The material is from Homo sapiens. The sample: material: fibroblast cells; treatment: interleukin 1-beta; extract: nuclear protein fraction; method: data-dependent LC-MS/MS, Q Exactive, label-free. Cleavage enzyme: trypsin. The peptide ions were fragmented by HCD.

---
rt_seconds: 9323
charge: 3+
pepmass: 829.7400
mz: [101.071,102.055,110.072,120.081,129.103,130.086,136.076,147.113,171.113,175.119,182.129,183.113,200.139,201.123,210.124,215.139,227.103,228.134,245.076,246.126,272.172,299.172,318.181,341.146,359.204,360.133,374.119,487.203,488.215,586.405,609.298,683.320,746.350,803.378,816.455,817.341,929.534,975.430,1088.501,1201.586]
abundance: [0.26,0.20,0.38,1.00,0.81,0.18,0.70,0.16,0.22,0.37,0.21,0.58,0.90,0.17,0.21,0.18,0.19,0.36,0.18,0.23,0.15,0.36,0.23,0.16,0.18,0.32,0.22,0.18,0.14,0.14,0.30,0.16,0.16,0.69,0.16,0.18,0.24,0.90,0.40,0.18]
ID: [Carbamyl]-QVLGQMVIDEELLGDGHSYSPR isolated at M+1
Confidence: probable
PTMs: carbamylation on the N-terminus | Calculated monoisotopic mass: 2485.1907 Da | Matched intensity: 46% | Bonds covered: 9 of 21 | Source protein: Proteasome subunit beta type-4 (PSMB4, P28070) | Measured neutral mass: 2486.198 Da (M+1 peak) | Order not fixed by the main ion series: Q1-E11, G14-D15, S18-Y19
Fragment matches: Q immonium at 101.071, E immonium at 102.055, H immonium at 110.072, Y immonium at 136.076, y1 at 175.119, y2 at 272.172, internal LGQ at 299.172, y3 at 359.204, internal DEE at 374.119, internal IDEE at 487.203, y9(2+) at 488.215, y5 at 609.298, b6-17 at 683.320, y6 at 746.350, y7 at 803.378, y9 at 975.430, y10 at 1088.501, y11 at 1201.586